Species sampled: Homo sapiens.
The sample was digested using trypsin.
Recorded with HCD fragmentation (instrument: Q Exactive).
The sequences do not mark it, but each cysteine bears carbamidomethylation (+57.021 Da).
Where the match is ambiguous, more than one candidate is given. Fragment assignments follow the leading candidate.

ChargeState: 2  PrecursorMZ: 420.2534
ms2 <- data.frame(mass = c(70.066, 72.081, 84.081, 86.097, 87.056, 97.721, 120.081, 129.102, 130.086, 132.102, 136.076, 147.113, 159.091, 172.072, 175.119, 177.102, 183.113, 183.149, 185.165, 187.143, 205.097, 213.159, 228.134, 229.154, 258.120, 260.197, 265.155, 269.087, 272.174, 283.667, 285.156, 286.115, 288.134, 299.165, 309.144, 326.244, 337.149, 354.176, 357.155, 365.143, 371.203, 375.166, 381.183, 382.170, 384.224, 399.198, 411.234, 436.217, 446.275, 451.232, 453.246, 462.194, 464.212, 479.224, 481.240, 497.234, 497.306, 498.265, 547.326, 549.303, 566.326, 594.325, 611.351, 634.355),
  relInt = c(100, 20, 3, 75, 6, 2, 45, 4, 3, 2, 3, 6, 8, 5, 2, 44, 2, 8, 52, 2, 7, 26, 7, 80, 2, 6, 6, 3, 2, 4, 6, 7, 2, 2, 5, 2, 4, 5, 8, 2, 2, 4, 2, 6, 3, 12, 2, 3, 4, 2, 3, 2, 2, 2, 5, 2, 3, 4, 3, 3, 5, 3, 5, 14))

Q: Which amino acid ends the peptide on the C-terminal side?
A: It is leucine or isoleucine (L/I).

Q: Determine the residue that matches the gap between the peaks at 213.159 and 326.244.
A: The interval measures 113.085 and matches leucine or isoleucine (L/I), residue mass 113.084.

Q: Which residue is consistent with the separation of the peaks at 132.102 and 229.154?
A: The residue mass of proline (P) is 97.053, which matches the gap of 97.052.

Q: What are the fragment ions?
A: y1 +I = 132.10, y2 +P = 229.15, b2 +LV = 213.16, b3 +I = 326.24, b5 +NG = 497.31, b6 +N = 611.35, y5-NH3 = 497.23, b6-NH3 = 594.33, a2 = 185.17, internal NG = 172.07, internal IN = 228.13, internal ING = 285.16, internal NGN = 286.12, internal VING = 384.22, internal INGN = 399.20, P immonium = 70.07, V immonium = 72.08, L/I immonium = 86.10, N immonium = 87.06

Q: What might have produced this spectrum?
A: {"LVINGNPI": 0.95}